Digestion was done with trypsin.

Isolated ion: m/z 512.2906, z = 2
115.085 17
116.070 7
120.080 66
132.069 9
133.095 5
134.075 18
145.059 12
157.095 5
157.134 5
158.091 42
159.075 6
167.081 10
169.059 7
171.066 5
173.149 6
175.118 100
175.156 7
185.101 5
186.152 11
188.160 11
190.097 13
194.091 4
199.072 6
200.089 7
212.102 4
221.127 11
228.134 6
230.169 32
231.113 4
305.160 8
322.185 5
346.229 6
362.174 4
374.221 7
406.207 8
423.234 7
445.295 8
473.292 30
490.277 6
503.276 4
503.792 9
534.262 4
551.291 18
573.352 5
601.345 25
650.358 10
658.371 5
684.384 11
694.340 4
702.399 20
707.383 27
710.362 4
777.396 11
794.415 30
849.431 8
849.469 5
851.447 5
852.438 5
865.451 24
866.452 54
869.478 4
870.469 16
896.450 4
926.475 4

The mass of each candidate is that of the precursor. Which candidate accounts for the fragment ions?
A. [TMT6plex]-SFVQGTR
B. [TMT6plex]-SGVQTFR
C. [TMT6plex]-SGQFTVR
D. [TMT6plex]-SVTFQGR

Choice B ([TMT6plex]-SGVQTFR).

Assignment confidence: 99%
Peak annotations: 175.12 = y1+ | 120.08 = F immonium | 158.09 = y1-NH3+ | 230.17 = cleaved tag | 473.29 = b3+ | 707.38 = y6+ | 601.35 = b4+ | 702.40 = b5+ | 551.29 = y4+ | 684.38 = b5-H2O+ | 650.36 = y5+ | 305.16 = y2-NH3+ | 406.21 = y3-NH3+ | 445.30 = a3+ | 374.22 = b2+ | 423.23 = y3+ | 228.13 = int. VQ | 346.23 = a2+ | 573.35 = a4+ | 849.47 = b6+ | 157.10 = int. GV | 322.19 = y2+ | 534.26 = y4-NH3+ | 503.28 = parent-H2O++